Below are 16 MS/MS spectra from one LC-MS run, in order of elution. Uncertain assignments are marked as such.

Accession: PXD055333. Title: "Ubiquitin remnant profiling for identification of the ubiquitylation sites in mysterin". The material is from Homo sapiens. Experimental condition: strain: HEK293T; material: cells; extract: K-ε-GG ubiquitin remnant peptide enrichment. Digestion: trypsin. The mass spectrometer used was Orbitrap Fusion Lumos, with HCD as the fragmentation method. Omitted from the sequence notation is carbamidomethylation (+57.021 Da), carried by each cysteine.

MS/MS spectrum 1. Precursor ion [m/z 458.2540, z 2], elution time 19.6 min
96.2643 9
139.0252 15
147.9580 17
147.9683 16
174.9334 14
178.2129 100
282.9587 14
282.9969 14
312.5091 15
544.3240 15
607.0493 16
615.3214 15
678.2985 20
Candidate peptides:
1. GEKGSRGPK, probability 60%
2. something else, probability 40%
Measured neutral mass: 914.493 Da
Peak labels:
m/z 544.3240: y5
m/z 615.3214: b6

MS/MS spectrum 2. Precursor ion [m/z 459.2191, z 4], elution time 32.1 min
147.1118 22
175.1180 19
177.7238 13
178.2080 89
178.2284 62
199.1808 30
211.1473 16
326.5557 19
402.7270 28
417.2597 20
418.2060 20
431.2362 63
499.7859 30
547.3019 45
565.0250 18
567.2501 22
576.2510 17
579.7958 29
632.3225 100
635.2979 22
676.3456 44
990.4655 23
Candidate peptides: unidentified
Measured neutral mass: 1832.847 Da

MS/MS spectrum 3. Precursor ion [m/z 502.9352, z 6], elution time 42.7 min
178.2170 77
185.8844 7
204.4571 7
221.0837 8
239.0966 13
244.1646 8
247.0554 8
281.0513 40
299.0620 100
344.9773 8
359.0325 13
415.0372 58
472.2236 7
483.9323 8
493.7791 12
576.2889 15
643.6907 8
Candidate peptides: no peptide assigned
Measured neutral mass: 3011.568 Da

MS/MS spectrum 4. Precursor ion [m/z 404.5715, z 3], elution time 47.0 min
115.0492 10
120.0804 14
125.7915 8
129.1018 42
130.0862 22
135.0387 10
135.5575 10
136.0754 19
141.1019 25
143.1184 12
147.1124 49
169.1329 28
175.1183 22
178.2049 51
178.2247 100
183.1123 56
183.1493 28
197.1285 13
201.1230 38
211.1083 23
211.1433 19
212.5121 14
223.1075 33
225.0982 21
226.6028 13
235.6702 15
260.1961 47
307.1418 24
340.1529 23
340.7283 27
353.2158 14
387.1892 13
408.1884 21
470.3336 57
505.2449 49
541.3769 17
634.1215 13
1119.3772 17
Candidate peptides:
1. EVEAK(+114.04)APILK, probability 90%
Chemical formula: C54H94N14O17
Monoisotopic mass: 1210.6921 Da
Source protein: Nucleoprotein TPR (TPR, P12270)
Measured neutral mass: 1210.693 Da
Peak labels:
m/z 129.1018: y1-H2O
m/z 130.0862: y1-NH3
m/z 147.1124: y1
m/z 201.1230: a2
m/z 211.1083: b2-H2O
m/z 235.6702: y4++
m/z 260.1961: y2
m/z 340.1529: b3-H2O
m/z 470.3336: y4

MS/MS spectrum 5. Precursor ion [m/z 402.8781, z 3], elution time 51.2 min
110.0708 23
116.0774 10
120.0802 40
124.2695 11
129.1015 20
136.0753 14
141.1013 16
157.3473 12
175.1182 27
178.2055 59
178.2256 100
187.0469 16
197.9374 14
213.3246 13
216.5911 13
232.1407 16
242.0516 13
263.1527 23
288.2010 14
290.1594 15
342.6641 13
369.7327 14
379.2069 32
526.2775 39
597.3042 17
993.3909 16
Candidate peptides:
1. HMK(+114.04)VAFFGR, probability 85%
2. something else, probability 15%
Chemical formula: C55H83N17O12S
Monoisotopic mass: 1205.6128 Da
Measured neutral mass: 1205.612 Da
Peak labels:
m/z 110.0708: imm(H)
m/z 120.0802: imm(F)
m/z 175.1182: y1
m/z 232.1407: y2
m/z 379.2069: y3
m/z 526.2775: y4
m/z 597.3042: y5

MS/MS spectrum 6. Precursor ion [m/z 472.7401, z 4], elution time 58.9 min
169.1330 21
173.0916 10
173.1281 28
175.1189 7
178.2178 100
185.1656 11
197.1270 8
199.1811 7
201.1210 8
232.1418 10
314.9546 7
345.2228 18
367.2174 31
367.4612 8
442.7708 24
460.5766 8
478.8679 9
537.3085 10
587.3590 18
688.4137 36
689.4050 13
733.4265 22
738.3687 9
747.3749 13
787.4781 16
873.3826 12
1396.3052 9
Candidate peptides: unidentified
Measured neutral mass: 1886.931 Da

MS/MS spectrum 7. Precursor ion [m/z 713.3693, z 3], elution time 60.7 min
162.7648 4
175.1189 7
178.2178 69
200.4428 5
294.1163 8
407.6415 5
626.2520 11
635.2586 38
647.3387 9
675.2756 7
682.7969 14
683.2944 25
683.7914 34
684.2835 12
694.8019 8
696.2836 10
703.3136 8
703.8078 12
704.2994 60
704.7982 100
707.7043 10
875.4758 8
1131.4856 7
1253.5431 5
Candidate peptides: no peptide assigned
Measured neutral mass: 2137.086 Da

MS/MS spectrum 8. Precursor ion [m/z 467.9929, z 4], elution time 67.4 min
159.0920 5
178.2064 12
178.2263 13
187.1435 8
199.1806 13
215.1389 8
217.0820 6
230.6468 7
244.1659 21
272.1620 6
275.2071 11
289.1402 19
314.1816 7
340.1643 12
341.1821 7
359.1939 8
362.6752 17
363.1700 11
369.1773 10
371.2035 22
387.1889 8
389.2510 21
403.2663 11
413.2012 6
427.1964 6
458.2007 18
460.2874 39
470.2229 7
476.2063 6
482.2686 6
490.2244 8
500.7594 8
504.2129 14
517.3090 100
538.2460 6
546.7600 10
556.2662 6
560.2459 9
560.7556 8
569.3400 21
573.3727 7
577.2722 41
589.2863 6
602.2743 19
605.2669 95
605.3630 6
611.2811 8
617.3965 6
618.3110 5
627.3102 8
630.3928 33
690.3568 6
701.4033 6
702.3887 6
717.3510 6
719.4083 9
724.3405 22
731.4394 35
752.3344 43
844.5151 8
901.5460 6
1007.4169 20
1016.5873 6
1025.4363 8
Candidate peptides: no confident match
Measured neutral mass: 1867.942 Da

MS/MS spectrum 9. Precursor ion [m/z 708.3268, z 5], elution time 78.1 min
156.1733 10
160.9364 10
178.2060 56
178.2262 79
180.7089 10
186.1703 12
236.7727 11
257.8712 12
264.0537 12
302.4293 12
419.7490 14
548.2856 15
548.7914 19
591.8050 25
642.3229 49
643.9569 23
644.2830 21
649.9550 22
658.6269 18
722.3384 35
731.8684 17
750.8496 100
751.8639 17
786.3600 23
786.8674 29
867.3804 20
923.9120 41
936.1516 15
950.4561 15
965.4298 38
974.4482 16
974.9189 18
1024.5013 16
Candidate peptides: not identified
Measured neutral mass: 3536.598 Da

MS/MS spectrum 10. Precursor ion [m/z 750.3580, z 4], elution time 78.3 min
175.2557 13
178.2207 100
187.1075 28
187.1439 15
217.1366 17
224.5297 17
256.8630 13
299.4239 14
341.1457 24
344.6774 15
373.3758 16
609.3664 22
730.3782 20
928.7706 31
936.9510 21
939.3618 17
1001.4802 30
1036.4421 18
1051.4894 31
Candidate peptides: no peptide assigned
Measured neutral mass: 2997.403 Da

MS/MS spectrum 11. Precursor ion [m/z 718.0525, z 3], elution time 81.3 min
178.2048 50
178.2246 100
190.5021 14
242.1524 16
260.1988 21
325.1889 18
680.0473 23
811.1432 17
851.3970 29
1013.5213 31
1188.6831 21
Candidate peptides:
1. ENSHLGNVLVDMK(+114.04)LIDIK, probability 60%
2. something else, probability 40%
Measured neutral mass: 2151.136 Da
Peak labels:
m/z 260.1988: y2
m/z 851.3970: b8
m/z 1188.6831: y9

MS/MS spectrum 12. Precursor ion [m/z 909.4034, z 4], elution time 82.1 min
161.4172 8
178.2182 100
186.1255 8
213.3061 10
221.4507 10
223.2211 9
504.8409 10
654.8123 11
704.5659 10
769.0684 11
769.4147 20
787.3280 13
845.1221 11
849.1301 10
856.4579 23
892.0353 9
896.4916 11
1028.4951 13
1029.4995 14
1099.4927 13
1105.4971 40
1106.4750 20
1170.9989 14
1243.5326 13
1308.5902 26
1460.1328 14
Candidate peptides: no reliable match
Measured neutral mass: 3633.584 Da

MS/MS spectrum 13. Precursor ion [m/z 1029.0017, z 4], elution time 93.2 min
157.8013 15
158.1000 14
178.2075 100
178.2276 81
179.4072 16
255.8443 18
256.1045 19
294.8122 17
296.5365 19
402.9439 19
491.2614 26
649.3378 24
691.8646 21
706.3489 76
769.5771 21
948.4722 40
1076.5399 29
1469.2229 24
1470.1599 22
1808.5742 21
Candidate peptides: not identified
Measured neutral mass: 4111.978 Da

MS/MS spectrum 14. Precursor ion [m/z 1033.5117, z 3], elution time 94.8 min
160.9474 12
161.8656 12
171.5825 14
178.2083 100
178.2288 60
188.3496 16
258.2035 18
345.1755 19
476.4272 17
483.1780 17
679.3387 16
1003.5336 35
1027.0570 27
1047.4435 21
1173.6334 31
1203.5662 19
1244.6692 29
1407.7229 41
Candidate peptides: no peptide assigned
Measured neutral mass: 3097.513 Da

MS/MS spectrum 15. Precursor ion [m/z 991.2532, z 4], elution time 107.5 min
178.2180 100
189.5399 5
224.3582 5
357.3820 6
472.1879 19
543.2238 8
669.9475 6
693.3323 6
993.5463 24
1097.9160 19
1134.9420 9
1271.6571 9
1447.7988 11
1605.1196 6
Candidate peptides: unassigned
Measured neutral mass: 3960.984 Da

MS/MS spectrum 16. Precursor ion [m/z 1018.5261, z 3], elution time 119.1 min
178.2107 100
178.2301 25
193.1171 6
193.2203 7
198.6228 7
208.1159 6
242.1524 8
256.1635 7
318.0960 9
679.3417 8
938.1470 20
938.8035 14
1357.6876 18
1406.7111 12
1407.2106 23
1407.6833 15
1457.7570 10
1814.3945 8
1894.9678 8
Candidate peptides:
1. IQPGSQQADFLDALIVSMDVIQHETIGK, probability 60%
2. something else, probability 40%
Measured neutral mass: 3052.556 Da
Peak labels:
m/z 242.1524: b2
m/z 679.3417: y12++
m/z 938.1470: y26+++
m/z 1357.6876: y12
m/z 1406.7111: y26++
m/z 1407.2106: y26++ isotope